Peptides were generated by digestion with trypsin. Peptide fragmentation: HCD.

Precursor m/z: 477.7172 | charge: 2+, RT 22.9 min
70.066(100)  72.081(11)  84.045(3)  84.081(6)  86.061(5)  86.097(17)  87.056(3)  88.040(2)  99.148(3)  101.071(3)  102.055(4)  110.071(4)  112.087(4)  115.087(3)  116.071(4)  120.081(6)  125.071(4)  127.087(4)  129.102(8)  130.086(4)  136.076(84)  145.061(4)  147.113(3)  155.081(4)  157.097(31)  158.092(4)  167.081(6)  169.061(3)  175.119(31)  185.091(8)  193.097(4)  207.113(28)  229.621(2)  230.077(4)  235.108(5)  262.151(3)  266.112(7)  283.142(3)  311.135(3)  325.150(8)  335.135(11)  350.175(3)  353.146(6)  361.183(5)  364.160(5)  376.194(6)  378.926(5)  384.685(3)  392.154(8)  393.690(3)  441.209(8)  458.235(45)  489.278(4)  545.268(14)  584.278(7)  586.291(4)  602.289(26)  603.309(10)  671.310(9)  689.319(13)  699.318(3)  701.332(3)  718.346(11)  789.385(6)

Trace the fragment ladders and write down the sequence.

Precursor (2+) at m/z 477.7172: neutral mass 953.420 Da.

y ions: C-terminus first, starting mass water plus a proton (19.018):
y1 175.119: +156.101 = R
y(n) 361.183: +186.064 = possibly W, or A + D, or E + G (order not shown)
y(n) 458.235: +97.052 = P
y(n) 545.268: +87.033 = S
y(n) 602.289: +57.021 = G
y(n) 689.319: +87.030 = S
From the end of the y ladder to the whole peptide (MH+): 265.11 = possibly H + Q (order not shown)

Take a proton (1.007) as the start and read the b series from the N-terminus:
b(n) 169.061: +168.054 = a gap, not read here
b(n) 266.112: +97.051 = P
b(n) 353.146: +87.034 = S

That gives {168.054}PSGSP{186.064}R; these steps do not settle the rest.

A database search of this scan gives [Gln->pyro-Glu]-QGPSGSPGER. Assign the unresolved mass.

[Gln->pyro-Glu]-QG accounts for the 168.054 gap (calc. 168.053).
GE accounts for the 186.064 gap (calc. 186.064).
Its calculated mass is 953.420 Da, and the precursor gives 953.420.

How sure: secure
Marked peaks:
y1 +R: 175.119
y3 +GE: 361.183
y4 +P: 458.235
y5 +S: 545.268
y6 +G: 602.289
y7 +S: 689.319
y8^2 +P: 393.690
b2 +[Gln->pyro-Glu]-QG: 169.061
b3 +P: 266.112
b4 +S: 353.146
y1-NH3: 158.092
y4-NH3: 441.209
y6-H2O: 584.278
y7-H2O: 671.310
y8-H2O^2: 384.685
b4-H2O: 335.135
b5-H2O: 392.154
a1: 84.045
a4: 325.150
internal GP-CO: 127.087
internal SG: 145.061
internal GP: 155.081
internal PS-CO: 157.097
internal PS-H2O: 167.081
internal PS: 185.091
imm(P): 70.066
imm(Q): 101.071
imm(E): 102.055
imm(R-NH3): 112.087